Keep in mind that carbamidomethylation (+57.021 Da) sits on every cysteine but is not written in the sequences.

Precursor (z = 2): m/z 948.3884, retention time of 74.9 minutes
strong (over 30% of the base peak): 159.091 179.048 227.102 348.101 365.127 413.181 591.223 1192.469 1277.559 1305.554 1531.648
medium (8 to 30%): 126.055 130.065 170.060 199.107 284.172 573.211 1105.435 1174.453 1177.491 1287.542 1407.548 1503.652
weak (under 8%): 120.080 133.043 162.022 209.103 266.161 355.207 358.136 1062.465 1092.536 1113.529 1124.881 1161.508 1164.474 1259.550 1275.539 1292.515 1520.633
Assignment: SGSGSIDDDRDSLPEWC
Match probability: 0.99
Mods: only the fixed ones | Theoretical neutral mass: 1894.7639 Da | Mass error: -0.9 ppm | Backbone bonds with an ion: 10 of 16 | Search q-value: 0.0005 | Observed mass: 1894.762 Da | Cleavage: one end was not made by the enzyme
Peak annotations: 133.043 (Imm-C(cam)), 159.091 (Imm-W), 179.048 (y1), 199.107 (internal-PE-CO), 227.102 (internal-PE), 358.136 (b5-H2O), 365.127 (y2), 413.181 (internal-PEW), 573.211 (y4-H2O), 591.223 (y4), 1062.465 (y8), 1105.435 (b11), 1164.474 (a12), 1174.453 (b12-H2O), 1177.491 (y9), 1192.469 (b12), 1277.559 (a13), 1287.542 (b13-H2O), 1292.515 (y10), 1305.554 (b13), 1407.548 (y11), 1503.652 (a15), 1520.633 (y12), 1531.648 (b15)

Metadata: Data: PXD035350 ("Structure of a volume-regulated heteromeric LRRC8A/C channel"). The study covers Homo sapiens and Mus musculus. Protease used: trypsin. The instrument was Orbitrap Exploris 480.